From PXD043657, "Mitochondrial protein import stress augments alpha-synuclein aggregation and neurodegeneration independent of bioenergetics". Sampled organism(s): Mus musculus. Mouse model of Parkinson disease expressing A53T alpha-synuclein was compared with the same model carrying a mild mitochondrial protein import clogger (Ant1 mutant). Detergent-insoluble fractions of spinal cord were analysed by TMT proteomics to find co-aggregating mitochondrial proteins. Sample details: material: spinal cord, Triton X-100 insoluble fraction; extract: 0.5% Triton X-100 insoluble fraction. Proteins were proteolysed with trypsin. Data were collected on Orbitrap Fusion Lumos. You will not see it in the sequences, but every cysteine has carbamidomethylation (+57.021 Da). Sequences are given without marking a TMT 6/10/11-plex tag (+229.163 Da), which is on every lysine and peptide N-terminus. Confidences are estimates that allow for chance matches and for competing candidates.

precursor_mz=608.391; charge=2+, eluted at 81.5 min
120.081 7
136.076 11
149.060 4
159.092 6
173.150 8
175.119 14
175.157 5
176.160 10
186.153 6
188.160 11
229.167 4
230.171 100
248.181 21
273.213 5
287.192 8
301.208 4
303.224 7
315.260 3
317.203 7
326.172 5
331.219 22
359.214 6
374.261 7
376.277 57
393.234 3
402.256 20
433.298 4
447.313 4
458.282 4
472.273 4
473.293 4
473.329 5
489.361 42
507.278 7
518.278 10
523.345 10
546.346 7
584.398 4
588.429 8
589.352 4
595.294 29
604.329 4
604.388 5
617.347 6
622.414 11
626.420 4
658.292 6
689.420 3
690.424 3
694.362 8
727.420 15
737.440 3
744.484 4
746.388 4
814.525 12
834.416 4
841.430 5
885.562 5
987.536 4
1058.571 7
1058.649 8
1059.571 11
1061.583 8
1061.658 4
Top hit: TAPLDLK
Confidence in the match: 0.99
Mods: only the fixed ones; Elemental formula: C50[13C]8H100N10[15N]2O15; Backbone bonds with an ion: 5 of 6; Taxon: Mus musculus; Measured neutral mass: 1214.767 Da; Order not shown by the fragments: P3-L4
Peaks accounted for:
- intact tag, 230.17
- y1, 376.28
- y2, 489.36
- b1, 331.22
- b2, 402.26
- b5, 727.42
- y5, 814.53
- a1, 303.22
- a2, 374.26
- y6, 885.56
- y3, 604.39
- int PLD, 326.17